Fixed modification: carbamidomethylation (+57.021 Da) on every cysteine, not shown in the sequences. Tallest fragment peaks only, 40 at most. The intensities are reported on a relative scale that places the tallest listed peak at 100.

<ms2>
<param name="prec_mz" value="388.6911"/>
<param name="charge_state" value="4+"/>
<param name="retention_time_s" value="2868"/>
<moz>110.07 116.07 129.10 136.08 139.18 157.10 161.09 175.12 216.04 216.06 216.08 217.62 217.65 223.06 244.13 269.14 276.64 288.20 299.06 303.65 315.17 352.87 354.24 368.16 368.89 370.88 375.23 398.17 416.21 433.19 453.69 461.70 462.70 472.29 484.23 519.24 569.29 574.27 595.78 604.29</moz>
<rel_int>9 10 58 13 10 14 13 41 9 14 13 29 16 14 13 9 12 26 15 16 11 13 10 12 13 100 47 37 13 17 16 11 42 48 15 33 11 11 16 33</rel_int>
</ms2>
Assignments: 161.09 -> a2; 175.12 -> y1; 244.13 -> SGV internal; 288.20 -> y2; 315.17 -> SGVA internal; 375.23 -> y3; 416.21 -> b5; 453.69 -> y8-H2O(2+); 462.70 -> y8(2+); 472.29 -> y4; 519.24 -> y9(2+); 595.78 -> y11-NH3(2+); 604.29 -> y11(2+)
Possible peptides:
#1 TSGVAVIEGNNPSLR plus a calcium ion in place of two protons (+37.947 Da), site not determined (90%)
Observed mass: 1550.735 Da

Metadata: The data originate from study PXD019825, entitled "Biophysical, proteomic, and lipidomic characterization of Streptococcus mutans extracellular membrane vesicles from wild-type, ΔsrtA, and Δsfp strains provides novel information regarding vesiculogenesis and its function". Sample from Streptococcus mutans serotype C. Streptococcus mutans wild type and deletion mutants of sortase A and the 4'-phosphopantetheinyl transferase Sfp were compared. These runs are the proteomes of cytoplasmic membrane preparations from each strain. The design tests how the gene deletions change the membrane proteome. Sample details: material: cytoplasmic membrane; medium: Terleckyj defined medium; genotype: sfp deletion. Digest: trypsin. The instrument used was Q Exactive HF.